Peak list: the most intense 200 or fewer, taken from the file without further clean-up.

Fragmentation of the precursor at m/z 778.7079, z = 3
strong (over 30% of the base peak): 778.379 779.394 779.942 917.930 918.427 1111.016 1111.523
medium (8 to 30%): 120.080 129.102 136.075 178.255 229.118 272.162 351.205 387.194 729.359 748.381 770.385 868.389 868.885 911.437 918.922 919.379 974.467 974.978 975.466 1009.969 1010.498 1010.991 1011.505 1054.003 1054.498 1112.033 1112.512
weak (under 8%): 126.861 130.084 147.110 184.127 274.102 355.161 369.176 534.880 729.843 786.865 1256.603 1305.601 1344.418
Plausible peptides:
* LN(deam)SAIVYDRDFQYSYFGFK (0.98)
Molecular formula: C111H152N24O32
Monoisotopic mass: 2333.1004 Da
Precursor error: +0.6 ppm
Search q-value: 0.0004
Observed mass: 2333.102 Da
Labelled peaks: 1111.523 (y18^2 iso1), 917.930 (y14^2), 918.427 (y14^2 iso1), 1111.016 (y18^2), 918.922 (y14^2 iso2), 1112.033 (y18^2 iso2), 974.467 (y15^2), 1009.969 (y16^2), 868.389 (y13^2), 868.885 (y13^2 iso1), 351.205 (y3), 229.118 (b2), 120.080 (F immonium), 136.075 (Y immonium), 272.162 (internal SAI), 387.194 (b4), 129.102 (y1-H2O), 748.381 (y6), 729.359 (y11^2), 911.437 (y7), 786.865 (y12^2), 147.110 (y1), 369.176 (b4-H2O), 274.102 (internal N(deam)SA), 130.084 (y1-NH3)

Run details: Yeast (Saccharomyces cerevisiae) strains expressing HA-tagged Tom40 or a Tom40-18 variant were compared with a pdr5-deletion strain carrying the empty p426-ADH vector, four replicates each. The design likely probes proteins associated with the mitochondrial outer membrane translocase Tom40. The sample: organism: Saccharomyces cerevisiae. Protease for the digest: trypsin. Dissociation method: HCD.